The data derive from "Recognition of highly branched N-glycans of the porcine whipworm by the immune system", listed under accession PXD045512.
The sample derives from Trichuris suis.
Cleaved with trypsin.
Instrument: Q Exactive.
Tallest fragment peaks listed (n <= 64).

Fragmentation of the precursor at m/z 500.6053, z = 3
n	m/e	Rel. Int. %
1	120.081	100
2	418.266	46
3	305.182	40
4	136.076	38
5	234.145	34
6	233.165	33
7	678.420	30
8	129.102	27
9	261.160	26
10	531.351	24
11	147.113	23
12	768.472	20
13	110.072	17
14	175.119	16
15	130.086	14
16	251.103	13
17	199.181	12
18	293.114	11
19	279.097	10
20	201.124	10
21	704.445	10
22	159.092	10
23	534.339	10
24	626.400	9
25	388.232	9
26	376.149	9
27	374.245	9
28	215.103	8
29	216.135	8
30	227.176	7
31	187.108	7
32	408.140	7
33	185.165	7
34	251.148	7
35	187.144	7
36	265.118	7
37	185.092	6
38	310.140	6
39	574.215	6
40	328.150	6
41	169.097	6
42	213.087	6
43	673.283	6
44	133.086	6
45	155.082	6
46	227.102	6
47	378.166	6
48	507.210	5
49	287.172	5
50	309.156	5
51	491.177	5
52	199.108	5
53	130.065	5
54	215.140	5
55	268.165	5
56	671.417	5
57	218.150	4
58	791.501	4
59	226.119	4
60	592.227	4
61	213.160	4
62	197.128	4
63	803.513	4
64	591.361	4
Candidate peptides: {"VN[Deamidated]YETTLFIIASK": 0.98}
Elemental formula: C70H110N14O22
Calculated mass: 1498.7919 Da
Precursor mass error: +1.4 ppm
Intensity explained: 71%
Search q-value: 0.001
Organism: Trichuris suis
What each peak is: [(120.081, "imm F"), (129.102, "y1-H2O"), (130.086, "y1-NH3"), (136.076, "imm Y"), (147.113, "y1"), (187.108, "a2"), (187.144, "int(TL-CO)"), (197.128, "int(TL-H2O)"), (199.181, "int(II-CO)"), (201.124, "y4-NH3++"), (215.103, "b2"), (215.140, "int(TL)"), (216.135, "y2-H2O"), (227.176, "int(II)"), (233.165, "int(LF-CO)"), (234.145, "y2"), (251.103, "int(N[Deamidated]Y-CO)"), (261.160, "int(LF)"), (265.118, "int(YE-CO)"), (279.097, "int(N[Deamidated]Y)"), (287.172, "y3-H2O"), (293.114, "int(YE)"), (305.182, "y3"), (374.245, "int(LFI)"), (378.166, "b3"), (408.140, "int(N[Deamidated]YE)"), (418.266, "y4"), (507.210, "b4"), (531.351, "y5"), (678.420, "y6"), (791.501, "y7")]